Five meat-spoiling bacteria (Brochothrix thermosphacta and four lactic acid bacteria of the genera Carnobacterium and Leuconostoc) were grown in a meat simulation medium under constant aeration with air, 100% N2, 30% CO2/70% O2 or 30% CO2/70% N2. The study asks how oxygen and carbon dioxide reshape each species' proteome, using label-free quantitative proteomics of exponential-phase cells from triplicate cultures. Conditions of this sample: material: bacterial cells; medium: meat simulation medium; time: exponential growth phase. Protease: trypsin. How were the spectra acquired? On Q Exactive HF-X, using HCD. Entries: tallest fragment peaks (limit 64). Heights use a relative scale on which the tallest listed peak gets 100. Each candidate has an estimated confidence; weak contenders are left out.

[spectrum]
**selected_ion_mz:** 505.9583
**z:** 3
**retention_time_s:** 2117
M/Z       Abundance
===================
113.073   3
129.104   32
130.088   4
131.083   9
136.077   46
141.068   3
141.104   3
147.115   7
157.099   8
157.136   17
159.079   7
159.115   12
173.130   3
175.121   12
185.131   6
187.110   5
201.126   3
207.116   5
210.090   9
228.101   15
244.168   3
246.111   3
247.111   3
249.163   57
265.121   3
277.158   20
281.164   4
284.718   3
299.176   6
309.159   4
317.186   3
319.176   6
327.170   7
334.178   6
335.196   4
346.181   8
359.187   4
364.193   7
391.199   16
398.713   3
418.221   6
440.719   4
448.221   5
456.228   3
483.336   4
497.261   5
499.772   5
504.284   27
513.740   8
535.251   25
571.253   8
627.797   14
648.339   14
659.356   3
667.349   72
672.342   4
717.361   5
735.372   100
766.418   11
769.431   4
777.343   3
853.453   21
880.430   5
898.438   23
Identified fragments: 147.115: y1 | 335.196: y3 | 483.336: b4 | 130.088: y1-NH3 | 317.186: y3-H2O
Candidate peptides:
- LKQLIANGDEVTSK: 60%
- none of these: 40%
Observed mass: 1514.853 Da